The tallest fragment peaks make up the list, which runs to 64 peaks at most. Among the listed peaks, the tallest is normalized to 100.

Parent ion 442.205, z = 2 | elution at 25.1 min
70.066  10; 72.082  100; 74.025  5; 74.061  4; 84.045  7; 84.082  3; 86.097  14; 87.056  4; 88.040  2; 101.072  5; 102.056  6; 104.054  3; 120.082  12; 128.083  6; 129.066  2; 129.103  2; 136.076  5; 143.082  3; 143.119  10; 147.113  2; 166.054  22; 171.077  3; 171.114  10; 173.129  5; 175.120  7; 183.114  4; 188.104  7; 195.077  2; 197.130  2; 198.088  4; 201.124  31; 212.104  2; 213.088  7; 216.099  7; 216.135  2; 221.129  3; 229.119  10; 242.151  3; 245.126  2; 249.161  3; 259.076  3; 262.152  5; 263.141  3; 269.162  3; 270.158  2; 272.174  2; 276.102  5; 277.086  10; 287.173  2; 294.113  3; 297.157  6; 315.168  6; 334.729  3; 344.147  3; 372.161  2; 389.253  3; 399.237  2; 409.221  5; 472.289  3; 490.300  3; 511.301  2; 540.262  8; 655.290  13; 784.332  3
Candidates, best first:
1. VEDMFSR: very high, 99%
Mods: none; Elemental formula: C37H58N10O13S; Calculated mass: 882.3906 Da; Explained intensity: 50%; Bonds covered: 6 of 6; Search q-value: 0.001; From protein: ELAV-like protein 1 (ELAVL1, Q15717); Protein's organism: Homo sapiens; Neutral mass: 882.395 Da; Specificity: one end was not made by the enzyme; Stretches of unproven order: none
Labelled peaks: {"y1": 175.120, "y2": 262.152, "y3": 409.221, "y4": 540.262, "y5": 655.290, "y6": 784.332, "b2": 229.119, "b3": 344.147, "y2-NH3": 245.126, "a2": 201.124, "Imm-V": 72.082, "Imm-E-H2O": 84.045, "Imm-D": 88.040, "Imm-E": 102.056, "Imm-M": 104.054, "Imm-F": 120.082}

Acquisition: This one is from Homo sapiens. The study defines how the transcription-coupled repair complex (CSB, CSA, UVSSA, TFIIH) assembles on DNA damage-stalled RNA polymerase II, using isogenic knockout U2OS cells. Label-free mass spectrometry of chromatin pull-downs identified UV-specific and UV-independent interactors of UVSSA, comparing UV-irradiated with mock-treated cells in four biological replicates. The runs here are all from UV-irradiated cells. Conditions of this sample: strain: U2OS Flp-In/T-REx; material: cells, chromatin-enriched fraction; treatment: UV-C irradiation; dose: 20 J/m2; time: 1 h after UV; medium: DMEM with 10% fetal bovine serum. Cleavage enzyme: trypsin. Mass spectrometer: Q Exactive. Fragmentation method: HCD.